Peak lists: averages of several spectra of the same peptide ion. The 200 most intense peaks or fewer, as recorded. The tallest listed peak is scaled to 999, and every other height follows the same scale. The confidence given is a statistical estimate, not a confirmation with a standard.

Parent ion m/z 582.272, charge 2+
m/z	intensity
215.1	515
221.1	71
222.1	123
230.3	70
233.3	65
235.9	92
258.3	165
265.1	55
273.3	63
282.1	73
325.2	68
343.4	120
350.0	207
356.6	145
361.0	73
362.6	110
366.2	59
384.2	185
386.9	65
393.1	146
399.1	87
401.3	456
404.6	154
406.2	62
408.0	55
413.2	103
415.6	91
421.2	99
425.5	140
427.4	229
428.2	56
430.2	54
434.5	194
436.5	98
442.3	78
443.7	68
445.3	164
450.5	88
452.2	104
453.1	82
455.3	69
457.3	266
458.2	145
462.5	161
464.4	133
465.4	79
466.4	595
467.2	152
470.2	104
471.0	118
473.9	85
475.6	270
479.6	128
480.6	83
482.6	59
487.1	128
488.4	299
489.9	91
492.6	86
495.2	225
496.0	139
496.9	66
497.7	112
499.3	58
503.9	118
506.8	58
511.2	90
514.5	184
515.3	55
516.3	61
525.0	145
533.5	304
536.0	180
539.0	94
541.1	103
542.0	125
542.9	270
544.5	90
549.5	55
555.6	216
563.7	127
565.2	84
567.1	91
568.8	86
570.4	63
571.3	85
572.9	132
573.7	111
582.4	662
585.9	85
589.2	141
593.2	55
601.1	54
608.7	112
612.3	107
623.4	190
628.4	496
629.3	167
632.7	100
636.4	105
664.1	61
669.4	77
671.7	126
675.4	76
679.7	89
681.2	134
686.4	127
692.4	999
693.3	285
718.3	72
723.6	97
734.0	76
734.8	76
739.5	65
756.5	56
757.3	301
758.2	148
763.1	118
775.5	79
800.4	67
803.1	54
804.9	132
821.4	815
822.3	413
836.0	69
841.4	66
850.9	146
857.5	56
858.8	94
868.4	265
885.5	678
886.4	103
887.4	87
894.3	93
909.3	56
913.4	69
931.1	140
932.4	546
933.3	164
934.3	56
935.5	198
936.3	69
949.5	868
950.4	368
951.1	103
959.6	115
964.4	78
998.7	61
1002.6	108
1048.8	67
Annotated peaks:
* 401.3 = y3 +PER
* 488.4 = y4 +S
* 692.4 = y6 +GM(ox)
* 821.4 = y7 +E
* 949.5 = y8 +Q
* 215.1 = b2 +TL
* 343.4 = b3 +Q
* 384.2 = y3-NH3
* 675.4 = y6-NH3
* 325.2 = b3-H2O
* 455.3 = b4-NH3
* 693.3 = y6 isotope
* 822.3 = y7 isotope
* 950.4 = y8 isotope
Hits:
1) TLQEGM(ox)SPER [confident]
Mods: oxidation on M6 | Molecular formula: C46H78N14O19S | Backbone bonds with an ion: 5 of 9 | Order not shown by the fragments: T1-L2, G5-M6, P8-R10

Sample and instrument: Derived from Escherichia coli. For these spectra the fragmentation method was HCD. The fragment scans are low resolution (about ±0.5 m/z).